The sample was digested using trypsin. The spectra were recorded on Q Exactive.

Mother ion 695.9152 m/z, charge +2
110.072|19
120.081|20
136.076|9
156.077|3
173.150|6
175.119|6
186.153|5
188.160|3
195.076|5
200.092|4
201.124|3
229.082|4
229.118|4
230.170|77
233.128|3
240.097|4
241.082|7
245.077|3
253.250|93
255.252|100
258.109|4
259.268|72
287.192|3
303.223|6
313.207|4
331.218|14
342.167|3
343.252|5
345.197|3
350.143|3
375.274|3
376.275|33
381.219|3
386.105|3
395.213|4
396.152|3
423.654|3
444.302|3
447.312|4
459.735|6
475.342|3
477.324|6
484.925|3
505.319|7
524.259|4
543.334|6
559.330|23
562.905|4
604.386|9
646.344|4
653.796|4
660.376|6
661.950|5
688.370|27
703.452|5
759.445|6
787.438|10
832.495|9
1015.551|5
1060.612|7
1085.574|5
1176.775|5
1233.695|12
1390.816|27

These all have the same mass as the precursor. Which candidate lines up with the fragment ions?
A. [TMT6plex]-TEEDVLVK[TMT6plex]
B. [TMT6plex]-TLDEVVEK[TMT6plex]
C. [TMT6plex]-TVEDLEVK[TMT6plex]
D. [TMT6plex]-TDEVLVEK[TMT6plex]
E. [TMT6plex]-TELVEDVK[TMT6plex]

B - [TMT6plex]-TLDEVVEK[TMT6plex].

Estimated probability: 0.99
Interpreted peaks:
230.170,whole tag
303.223,a1
331.218,b1
376.275,y1
444.302,b2
505.319,y2
559.330,b3
604.386,y3
660.376,a4
688.370,b4
703.452,y4
759.445,a5
787.438,b5
832.495,y5
1015.551,b7
1060.612,y7
1390.816,p